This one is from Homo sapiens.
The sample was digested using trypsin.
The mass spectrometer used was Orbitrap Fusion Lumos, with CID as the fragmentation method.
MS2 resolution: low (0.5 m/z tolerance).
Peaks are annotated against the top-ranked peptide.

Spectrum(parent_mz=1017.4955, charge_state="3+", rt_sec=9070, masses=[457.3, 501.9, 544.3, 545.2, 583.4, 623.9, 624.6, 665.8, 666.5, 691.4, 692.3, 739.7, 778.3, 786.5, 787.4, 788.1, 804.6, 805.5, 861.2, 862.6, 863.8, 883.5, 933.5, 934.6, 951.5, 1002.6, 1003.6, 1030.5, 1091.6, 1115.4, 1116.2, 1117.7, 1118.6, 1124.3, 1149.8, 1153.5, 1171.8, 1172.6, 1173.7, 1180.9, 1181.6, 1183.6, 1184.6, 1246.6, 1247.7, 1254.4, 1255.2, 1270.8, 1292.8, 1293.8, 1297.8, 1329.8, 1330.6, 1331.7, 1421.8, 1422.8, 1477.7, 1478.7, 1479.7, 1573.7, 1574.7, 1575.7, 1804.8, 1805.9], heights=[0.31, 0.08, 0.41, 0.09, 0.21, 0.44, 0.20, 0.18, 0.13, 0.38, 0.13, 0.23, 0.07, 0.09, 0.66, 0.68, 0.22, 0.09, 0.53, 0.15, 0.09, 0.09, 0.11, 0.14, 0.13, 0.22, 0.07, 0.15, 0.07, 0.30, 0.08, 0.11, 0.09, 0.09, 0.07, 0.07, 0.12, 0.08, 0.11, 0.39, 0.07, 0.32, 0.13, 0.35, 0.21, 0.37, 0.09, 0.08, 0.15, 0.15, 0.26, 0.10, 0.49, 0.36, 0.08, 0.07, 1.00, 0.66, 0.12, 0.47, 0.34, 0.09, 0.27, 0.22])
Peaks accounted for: 457.3 is y4 | 544.3 is y5 | 691.4 is y6 | 804.6 is y7 | 951.5 is y8 | 1246.6 is y11 | 623.9 is y11(2+) | 1573.7 is y14 | 787.4 is y14(2+) | 861.2 is y15(2+) | 934.6 is y16(2+) | 933.5 is b6 | 1183.6 is b8 | 1330.6 is b9 | 665.8 is b9(2+) | 1477.7 is b10 | 1804.8 is b13 | 1180.9 is b18(2+) | 1297.8 is b20(2+) | 778.3 is y14-H2O(2+) | 1181.6 is y20-H2O(2+) | 1171.8 is b18-H2O(2+) | 786.5 is b5 or y7-H2O | 1124.3 is b17(2+) or y19-H2O(2+) | 1254.4 is b19(2+) or y21(2+) | 545.2 is y5 M+1 | 692.3 is y6 M+1 | 805.5 is y7 M+1 | 1184.6 is b8 M+1 | 1247.7 is y11 M+1 | 1331.7 is b9 M+1 | 1478.7 is b10 M+1 | 1805.9 is b13 M+1
Top hit: (tmt)-IAEQDFSYFFPDDPPTFIFSPANR - confident
PTMs: a TMT 6/10/11-plex tag on the N-terminus; Precursor mass error: -1.8 ppm; Cleavages seen: 10 of 23; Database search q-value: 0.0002; Order not fixed by the main ion series: I1-F6, S7-Y8, P11-D13, P14-T16, P21-R24